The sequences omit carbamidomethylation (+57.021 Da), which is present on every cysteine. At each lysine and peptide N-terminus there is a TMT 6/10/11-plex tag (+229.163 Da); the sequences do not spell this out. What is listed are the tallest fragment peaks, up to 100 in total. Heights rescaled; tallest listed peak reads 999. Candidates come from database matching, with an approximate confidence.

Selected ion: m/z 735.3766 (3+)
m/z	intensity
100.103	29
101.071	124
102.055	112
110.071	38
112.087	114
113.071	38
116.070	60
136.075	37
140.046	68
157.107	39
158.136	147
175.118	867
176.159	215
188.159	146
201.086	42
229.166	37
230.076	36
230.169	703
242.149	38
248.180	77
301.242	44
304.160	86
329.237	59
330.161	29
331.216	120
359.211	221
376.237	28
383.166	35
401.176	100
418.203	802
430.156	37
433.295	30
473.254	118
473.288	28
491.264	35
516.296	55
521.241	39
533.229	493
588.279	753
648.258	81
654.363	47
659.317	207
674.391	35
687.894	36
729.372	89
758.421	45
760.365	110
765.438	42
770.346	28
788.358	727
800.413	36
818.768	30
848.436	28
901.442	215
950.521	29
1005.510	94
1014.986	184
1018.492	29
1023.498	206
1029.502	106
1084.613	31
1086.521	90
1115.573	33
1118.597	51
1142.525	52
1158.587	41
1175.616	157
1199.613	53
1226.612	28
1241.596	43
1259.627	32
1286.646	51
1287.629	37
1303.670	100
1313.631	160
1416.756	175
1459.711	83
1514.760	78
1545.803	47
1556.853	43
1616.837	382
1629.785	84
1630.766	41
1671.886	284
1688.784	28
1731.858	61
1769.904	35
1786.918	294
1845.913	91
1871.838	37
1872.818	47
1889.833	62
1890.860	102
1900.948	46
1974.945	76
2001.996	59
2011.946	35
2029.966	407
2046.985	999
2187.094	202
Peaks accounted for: 175.12 = y1; 418.20 = y3; 588.28 = b3; 788.36 = b5; 230.17 = whole tag; 533.23 = y4; 1616.84 = y12; 1786.92 = b12; 1671.89 = b11; 359.21 = b1; 901.44 = b6; 659.32 = b4; 1416.76 = y10; 1175.62 = y8; 101.07 = imm(Q); 331.22 = a1; 473.25 = b2; 112.09 = imm(R-NH3); 102.06 = imm(E); 760.37 = a5; 1029.50 = b7; 401.18 = y3-NH3; 1303.67 = y9; 1005.51 = y6; 1845.91 = y14; 1086.52 = b8; 729.37 = prec-H2O(3+); 304.16 = y2; 648.26 = y5; 1731.86 = y13; 1199.61 = b9; 1118.60 = y7; 1286.65 = y9-NH3; 1545.80 = y11; 1900.95 = b13; 1556.85 = b10; 201.09 = internal AE; 1158.59 = y8-NH3; 157.11 = y1-H2O; 242.15 = internal IQ; 430.16 = internal NDAE; 800.41 = y12-NH3(2+); 230.08 = internal ND; 770.35 = b5-H2O; 473.29 = internal KD
Peptide call: ENDAEIQGLKDDNER
Probability correct: 0.99
PTMs: only the fixed ones | Molecular formula: C85[13C]8H152N24[15N]2O35 | Precursor neutral mass: 2203.108 Da | Residues the ladder does not order: none

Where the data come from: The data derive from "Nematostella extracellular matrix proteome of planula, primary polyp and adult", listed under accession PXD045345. The biological material was derived from Nematostella vectensis. Experimental condition: material: decellularized mesoglea (extracellular matrix). The peptides result from digestion with trypsin. Mass spectrometer: Q Exactive.